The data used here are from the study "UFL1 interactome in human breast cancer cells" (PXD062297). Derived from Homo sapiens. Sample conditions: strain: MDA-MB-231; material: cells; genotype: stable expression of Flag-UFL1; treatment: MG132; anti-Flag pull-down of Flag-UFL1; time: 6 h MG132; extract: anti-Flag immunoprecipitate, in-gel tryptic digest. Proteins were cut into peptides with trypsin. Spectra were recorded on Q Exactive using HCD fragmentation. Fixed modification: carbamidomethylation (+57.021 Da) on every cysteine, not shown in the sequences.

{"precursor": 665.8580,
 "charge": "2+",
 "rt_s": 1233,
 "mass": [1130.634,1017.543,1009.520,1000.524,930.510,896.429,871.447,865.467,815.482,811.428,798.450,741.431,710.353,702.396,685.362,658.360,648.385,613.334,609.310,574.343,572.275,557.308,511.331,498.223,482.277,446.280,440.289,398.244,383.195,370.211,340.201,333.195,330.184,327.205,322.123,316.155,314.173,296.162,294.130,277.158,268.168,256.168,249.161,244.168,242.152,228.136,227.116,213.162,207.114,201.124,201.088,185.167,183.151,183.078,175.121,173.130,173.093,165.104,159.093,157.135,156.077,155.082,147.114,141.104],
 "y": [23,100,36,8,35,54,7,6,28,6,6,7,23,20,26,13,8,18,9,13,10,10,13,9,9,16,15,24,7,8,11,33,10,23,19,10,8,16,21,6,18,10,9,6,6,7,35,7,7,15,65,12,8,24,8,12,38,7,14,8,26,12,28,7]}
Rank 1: EAISDLQQLWK (confidence 0.99)
Elemental formula: C60H95N15O19
Calculated mass: 1329.6929 Da
Cleavages seen: 9 of 10
Protein's organism: Homo sapiens
Precursor neutral mass: 1329.701 Da
Order not shown by the fragments: E1-A2
Peak assignments: {"1017.543": "y8+", "201.088": "b2+", "173.093": "a2+", "930.510": "y7+", "333.195": "y2+", "147.114": "y1+", "815.482": "y6+", "183.078": "b2-H2O+", "1130.634": "y9+", "702.396": "y5+", "296.162": "b3-H2O+", "446.280": "y3+", "201.124": "internal IS", "159.093": "W immonium", "574.343": "y4+", "173.130": "internal IS-CO", "557.308": "y4-NH3+", "316.155": "internal ISD", "498.223": "b5-H2O+", "370.211": "internal LQQ", "314.173": "b3+", "1000.524": "y8-NH3+", "383.195": "b4-H2O+", "242.152": "internal LQ", "798.450": "y6-NH3+"}